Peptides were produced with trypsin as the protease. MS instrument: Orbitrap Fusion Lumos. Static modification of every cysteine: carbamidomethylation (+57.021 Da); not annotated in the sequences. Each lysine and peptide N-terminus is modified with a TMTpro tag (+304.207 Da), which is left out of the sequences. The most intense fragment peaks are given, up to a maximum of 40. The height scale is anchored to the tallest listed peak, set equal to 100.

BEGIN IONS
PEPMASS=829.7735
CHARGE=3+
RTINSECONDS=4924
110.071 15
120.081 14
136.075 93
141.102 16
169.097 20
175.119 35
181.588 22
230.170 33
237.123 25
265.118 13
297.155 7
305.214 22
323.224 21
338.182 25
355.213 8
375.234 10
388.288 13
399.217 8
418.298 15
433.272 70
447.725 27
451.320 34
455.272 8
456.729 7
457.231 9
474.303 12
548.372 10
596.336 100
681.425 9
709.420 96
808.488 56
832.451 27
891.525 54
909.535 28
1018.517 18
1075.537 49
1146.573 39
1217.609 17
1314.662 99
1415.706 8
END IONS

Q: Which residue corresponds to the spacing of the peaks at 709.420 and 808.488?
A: The residue mass of valine (V) is 99.068, which matches the gap of 99.068.

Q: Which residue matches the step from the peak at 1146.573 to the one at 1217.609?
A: Observed difference: 71.036. Matching residue: alanine (A). Residue mass: 71.037.

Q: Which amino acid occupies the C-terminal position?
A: Arginine, symbol R.

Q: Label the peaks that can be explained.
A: 136.075 (imm(Y)), 141.102 (PA-CO internal), 169.097 (PA internal), 175.119 (y1), 237.123 (TY-CO internal), 265.118 (TY internal), 297.155 (PAAG internal), 305.214 (tag ion), 375.234 (y3), 433.272 (b1), 474.303 (y4), 596.336 (b2), 681.425 (a3), 709.420 (b3), 808.488 (b4), 832.451 (y7), 891.525 (b5-H2O), 909.535 (b5), 1018.517 (y9), 1075.537 (y10), 1146.573 (y11), 1217.609 (y12), 1314.662 (y13), 1415.706 (y14)

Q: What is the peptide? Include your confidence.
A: QYLVTYTPAAGGETQEVTVR (confidence 99%)